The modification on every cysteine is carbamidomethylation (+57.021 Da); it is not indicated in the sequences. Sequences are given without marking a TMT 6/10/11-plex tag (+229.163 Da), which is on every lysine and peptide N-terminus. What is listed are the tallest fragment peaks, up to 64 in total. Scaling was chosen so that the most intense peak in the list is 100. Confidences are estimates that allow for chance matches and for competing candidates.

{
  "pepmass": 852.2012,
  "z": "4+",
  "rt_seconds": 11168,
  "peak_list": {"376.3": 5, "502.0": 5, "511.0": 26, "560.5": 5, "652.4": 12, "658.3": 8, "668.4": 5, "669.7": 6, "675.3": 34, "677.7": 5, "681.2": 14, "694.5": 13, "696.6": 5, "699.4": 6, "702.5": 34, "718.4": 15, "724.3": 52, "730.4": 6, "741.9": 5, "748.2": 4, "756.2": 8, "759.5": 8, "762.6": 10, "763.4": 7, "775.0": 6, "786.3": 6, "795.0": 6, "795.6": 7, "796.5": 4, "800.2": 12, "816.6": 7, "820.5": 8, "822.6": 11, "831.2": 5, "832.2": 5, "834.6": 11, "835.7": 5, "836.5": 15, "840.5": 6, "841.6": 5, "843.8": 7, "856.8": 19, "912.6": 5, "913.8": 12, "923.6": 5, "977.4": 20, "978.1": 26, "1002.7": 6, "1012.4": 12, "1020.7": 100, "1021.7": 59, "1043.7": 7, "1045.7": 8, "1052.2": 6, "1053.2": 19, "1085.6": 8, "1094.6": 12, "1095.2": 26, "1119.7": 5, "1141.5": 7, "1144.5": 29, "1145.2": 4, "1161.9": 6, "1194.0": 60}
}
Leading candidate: LTITQFMNHPWINQSM[+15.9949]VVPQTPLHTAR, fairly confident
Calculated mass: 3404.7689 Da
Mass error: +2.0 ppm
Matched intensity: 46%
Bonds covered: 10 of 26
Taxon: Homo sapiens
Observed mass: 3404.776 Da
Order not shown by the fragments: L1-W11, S15-M16, P22-R27
Identified fragments:
mz,ion
694.5,y6+
795.6,y7+
923.6,y8+
1020.7,y9+
511.0,y9++
1119.7,y10+
800.2,b11++
856.8,b12++
913.8,b13++
977.4,b14++
1094.6,b16++
1144.5,b17++
1194.0,b18++
1085.6,b16-H2O++
1012.4,b15-H2O++ or b15-NH3++
796.5,y7+ isotope
1021.7,y9+ isotope

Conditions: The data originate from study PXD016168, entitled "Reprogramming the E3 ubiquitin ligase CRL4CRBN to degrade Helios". The specimen is from Homo sapiens. Sample conditions: run type: fraction series; strain: Jurkat; material: cells; health: T-cell acute lymphoblastic leukemia cell line; time: 4 hours; tmt channels: vehicle (DMSO) x3, ALV1 1 µM, ALV2 1 µM; fraction: 8. Proteolytic enzyme: trypsin. The fragmentation method was CID, and the measurements were made on Orbitrap Fusion Lumos. MS2 resolution: low (0.5 m/z tolerance).